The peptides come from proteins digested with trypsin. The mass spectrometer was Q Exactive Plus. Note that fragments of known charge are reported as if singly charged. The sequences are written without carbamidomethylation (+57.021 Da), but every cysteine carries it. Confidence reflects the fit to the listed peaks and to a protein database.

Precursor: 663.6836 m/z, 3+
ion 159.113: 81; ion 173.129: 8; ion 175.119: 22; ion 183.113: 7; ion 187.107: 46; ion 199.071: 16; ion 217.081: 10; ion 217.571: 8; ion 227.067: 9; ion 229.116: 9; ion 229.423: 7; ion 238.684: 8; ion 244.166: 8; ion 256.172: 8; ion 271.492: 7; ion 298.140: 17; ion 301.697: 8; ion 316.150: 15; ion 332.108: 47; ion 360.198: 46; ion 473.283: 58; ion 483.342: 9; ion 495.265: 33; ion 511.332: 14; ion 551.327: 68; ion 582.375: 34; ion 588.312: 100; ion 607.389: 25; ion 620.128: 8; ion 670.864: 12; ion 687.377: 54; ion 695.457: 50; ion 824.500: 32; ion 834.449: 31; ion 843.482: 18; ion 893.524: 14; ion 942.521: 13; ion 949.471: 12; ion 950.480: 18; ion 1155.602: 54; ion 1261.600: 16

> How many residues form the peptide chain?
Residue count: 17.

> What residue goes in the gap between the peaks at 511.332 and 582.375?
The gap is 71.043, which matches alanine (A), residue mass 71.037.

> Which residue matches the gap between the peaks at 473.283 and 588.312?
Here the gap is 115.029, a match for aspartate (D) with its residue mass of 115.027.

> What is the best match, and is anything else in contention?
  RLQLALESEDFVDIGQR 0.99

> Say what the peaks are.
175.12 = y1+, 199.07 = int ES-H2O, 217.08 = int ES, 256.17 = b4++, 332.11 = int SED, 360.20 = y3+, 473.28 = y4+, 483.34 = a4+, 511.33 = b4+, 582.38 = b5+, 588.31 = y5+, 687.38 = y6+, 695.46 = b6+, 824.50 = b7+, 834.45 = y7+, 893.52 = b8-H2O+, 949.47 = y8+, 1155.60 = b10+

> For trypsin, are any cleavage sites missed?
1 missed: after R1.